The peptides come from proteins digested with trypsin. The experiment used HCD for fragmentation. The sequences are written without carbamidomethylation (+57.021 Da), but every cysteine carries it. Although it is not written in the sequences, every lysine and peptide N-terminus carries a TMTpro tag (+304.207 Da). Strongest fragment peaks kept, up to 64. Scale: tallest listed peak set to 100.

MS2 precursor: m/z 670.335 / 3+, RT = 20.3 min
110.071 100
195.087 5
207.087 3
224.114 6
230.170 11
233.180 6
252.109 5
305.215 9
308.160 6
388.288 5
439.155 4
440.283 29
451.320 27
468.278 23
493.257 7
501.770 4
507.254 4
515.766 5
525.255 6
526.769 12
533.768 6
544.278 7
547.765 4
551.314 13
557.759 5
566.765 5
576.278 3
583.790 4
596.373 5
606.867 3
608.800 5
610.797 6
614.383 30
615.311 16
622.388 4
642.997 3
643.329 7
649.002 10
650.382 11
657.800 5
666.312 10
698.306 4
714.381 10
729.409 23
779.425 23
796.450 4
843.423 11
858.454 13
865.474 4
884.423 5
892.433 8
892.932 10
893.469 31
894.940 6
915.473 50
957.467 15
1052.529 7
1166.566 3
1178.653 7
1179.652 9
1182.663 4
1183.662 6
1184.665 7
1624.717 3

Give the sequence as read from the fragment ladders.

The precursor ion (m/z 670.335, charge 3+) has a neutral mass of 2007.983 Da.

Reading the y ions from the C-terminus, with water plus a proton (19.018) as the start:
y1 451.320: +432.302 = K(+304.21)
y2 614.383: +163.063 = Y
y3 729.409: +115.026 = D
y4 858.454: +129.045 = E
y5 915.473: +57.019 = G
y6 1052.529: +137.056 = H
y7 1166.566: +114.037 = N
End of the y ladder to MH+: 842.42 = an unassigned stretch

We read the b series from the N-terminus, starting from a proton (1.007):
b1 468.278: +467.271 = Y with the terminal +304.21
b2 615.311: +147.033 = M(+15.99)
b3 714.381: +99.070 = V
b4 843.423: +129.042 = E
b5 957.467: +114.044 = N

The assignment is YM(+15.99)VENHGEDYK, and calculation gives its mass as 2007.986 Da.

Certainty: 0.99
Explained peaks: 110.071 -> Imm-H, 195.087 -> int(HG), 224.114 -> int(NH-CO), 252.109 -> int(NH), 305.215 -> cleaved tag, 439.155 -> int(HGED), 440.283 -> a1, 451.320 -> y1, 468.278 -> b1, 526.769 -> y6 2+, 547.765 -> b6 2+, 551.314 -> b2-CH4SO, 576.278 -> b7 2+, 583.790 -> y7 2+, 596.373 -> y2-H2O, 614.383 -> y2, 615.311 -> b2, 649.002 -> precursor-CH4SO 3+, 650.382 -> b3-CH4SO, 698.306 -> b9 2+, 714.381 -> b3, 729.409 -> y3, 779.425 -> b4-CH4SO, 843.423 -> b4, 858.454 -> y4, 893.469 -> b5-CH4SO, 915.473 -> y5, 957.467 -> b5, 1052.529 -> y6, 1166.566 -> y7